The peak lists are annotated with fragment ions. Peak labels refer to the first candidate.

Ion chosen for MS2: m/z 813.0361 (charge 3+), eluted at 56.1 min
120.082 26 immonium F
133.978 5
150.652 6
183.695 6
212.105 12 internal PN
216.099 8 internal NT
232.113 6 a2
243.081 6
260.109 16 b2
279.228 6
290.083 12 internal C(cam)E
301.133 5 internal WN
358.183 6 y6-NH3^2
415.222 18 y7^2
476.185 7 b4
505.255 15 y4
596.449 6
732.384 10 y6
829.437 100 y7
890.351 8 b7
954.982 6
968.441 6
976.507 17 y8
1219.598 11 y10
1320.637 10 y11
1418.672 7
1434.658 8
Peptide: VC(cam)ESWNNINTNEFPNIGSWR
How sure: 99%
Formula: C106H153N31O34S | Theoretical neutral mass: 2436.0917 Da | Explained intensity: 82% | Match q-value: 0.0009 | Neutral mass: 2436.086 Da | Termini: one end was not made by the enzyme

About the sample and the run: Digestion protease: trypsin. Measured on Orbitrap Exploris 480 (HCD).